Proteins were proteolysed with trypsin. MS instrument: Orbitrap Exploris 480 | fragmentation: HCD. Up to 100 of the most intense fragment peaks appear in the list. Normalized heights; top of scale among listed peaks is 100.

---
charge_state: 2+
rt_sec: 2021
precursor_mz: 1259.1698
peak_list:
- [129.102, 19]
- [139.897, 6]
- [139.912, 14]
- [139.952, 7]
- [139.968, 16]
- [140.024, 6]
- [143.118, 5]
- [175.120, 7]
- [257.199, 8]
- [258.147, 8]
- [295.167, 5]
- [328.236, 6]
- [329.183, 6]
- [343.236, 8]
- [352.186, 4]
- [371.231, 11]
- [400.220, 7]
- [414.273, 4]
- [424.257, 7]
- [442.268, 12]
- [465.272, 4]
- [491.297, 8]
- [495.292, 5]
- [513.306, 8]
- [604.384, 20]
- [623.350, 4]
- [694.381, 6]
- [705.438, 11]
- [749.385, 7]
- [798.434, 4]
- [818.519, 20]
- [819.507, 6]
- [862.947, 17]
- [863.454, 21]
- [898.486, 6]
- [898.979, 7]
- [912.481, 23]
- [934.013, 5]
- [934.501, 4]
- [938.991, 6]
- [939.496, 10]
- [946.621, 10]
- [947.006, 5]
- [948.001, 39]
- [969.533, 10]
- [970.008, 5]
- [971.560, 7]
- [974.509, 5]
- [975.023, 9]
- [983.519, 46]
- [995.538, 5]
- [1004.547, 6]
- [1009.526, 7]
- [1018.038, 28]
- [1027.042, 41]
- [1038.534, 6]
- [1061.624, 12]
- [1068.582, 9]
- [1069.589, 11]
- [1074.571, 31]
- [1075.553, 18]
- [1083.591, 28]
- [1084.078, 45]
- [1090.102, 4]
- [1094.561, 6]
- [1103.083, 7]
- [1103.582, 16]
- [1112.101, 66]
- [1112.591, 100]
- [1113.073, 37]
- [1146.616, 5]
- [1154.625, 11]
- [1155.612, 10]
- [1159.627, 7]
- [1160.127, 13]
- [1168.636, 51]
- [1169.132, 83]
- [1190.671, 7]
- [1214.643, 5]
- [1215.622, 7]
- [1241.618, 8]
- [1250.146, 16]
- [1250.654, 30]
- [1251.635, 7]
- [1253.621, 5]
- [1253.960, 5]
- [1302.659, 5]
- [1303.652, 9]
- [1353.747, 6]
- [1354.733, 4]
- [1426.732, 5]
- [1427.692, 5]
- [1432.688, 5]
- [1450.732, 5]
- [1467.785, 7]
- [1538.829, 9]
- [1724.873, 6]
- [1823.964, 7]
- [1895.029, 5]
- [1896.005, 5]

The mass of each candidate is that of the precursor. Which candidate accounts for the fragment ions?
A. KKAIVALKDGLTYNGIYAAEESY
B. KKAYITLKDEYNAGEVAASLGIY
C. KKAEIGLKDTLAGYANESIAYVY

B, namely KKAYITLKDEYNAGEVAASLGIY. Matched ions (b and y): 3 for A, 29 for B and 3 for C.

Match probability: 99%
Assigned peaks: 295.167 -> y2, 352.186 -> y3, 465.272 -> y4, 623.350 -> y6, 694.381 -> y7, 257.199 -> b2, 328.236 -> b3, 491.297 -> b4, 604.384 -> b5, 705.438 -> b6, 818.519 -> b7, 946.621 -> b8, 1061.624 -> b9, 1190.671 -> b10, 1353.747 -> b11, 1467.785 -> b12, 1538.829 -> b13, 798.434 -> b14^2+, 1724.873 -> b15, 862.947 -> b15^2+, 1823.964 -> b16, 912.481 -> b16^2+, 1895.029 -> b17, 948.001 -> b17^2+, 983.519 -> b18^2+, 1027.042 -> b19^2+, 1083.591 -> b20^2+, 1112.101 -> b21^2+, 1168.636 -> b22^2+, 1450.732 -> b12-17, 938.991 -> b17-18^2+, 939.496 -> b17-17^2+, 974.509 -> b18-18^2+, 975.023 -> b18-17^2+, 1018.038 -> b19-18^2+, 1074.571 -> b20-18^2+, 1103.083 -> b21-18^2+, 1103.582 -> b21-17^2+, 1159.627 -> b22-18^2+, 1160.127 -> b22-17^2+, 1250.146 -> precursor-18^2+, 1250.654 -> precursor-17^2+, 258.147 -> int. SLG, 329.183 -> int. VAAS, 343.236 -> int. TLK, 371.231 -> int. SLGI, 863.454 -> b15^2+ 13C, 1169.132 -> b22^2+ 13C